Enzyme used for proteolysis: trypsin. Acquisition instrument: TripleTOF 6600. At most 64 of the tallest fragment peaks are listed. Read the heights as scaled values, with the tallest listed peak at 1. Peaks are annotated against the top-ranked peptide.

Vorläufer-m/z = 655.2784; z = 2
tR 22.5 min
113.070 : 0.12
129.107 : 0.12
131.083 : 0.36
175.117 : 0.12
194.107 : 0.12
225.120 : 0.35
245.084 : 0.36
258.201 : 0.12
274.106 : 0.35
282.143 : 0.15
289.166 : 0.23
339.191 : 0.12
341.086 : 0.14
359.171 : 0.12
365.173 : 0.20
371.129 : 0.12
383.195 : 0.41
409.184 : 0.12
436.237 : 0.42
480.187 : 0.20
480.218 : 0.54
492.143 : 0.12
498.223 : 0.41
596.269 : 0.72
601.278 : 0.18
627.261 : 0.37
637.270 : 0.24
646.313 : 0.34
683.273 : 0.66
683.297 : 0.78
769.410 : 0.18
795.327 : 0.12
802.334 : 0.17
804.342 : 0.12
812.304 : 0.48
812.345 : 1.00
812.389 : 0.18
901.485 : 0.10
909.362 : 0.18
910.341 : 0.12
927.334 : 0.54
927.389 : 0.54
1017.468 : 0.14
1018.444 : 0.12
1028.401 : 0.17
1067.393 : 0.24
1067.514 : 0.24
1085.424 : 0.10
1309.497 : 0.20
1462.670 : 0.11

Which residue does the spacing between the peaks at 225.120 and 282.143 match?
Gap of 57.023 observed, consistent with residue mass 57.021 for glycine (G).

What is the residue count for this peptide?
Residues: 11.

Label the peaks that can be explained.
175.117 → y1 +R
289.166 → y2 +N
436.237 → y3 +F
596.269 → y4 +C[Carbamidomethyl]
683.297 → y5 +S
812.345 → y6 +E
927.389 → y7 +D
1028.401 → y8 +T
1085.424 → y9 +G
225.120 → b2 +[Gln->pyro-Glu]-QL
282.143 → b3 +G
383.195 → b4 +T
498.223 → b5 +D
627.261 → b6 +E
795.327 → y6-NH3
909.362 → y7-H2O
910.341 → y7-NH3
1067.393 → y9-H2O
365.173 → b4-H2O
480.218 → b5-H2O
274.106 → int(GTD)
492.143 → int(DESC[Carbamidomethyl])

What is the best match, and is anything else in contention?
[Gln->pyro-Glu]-QLGTDESC[Carbamidomethyl]FNR
Certainty: 0.99

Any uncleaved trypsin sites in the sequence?
No missed sites.

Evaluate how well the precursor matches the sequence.
Compared with the calculated m/z (655.2775), the error amounts to +1.4 ppm.

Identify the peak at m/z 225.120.
m/z 225.120 corresponds to b2, i.e. the first 2 residues (QL), charge 1+.

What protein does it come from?
Annexin (X801_05469, A0A1S8WWA5), residues 326 to 336 (shared; other genes: 1).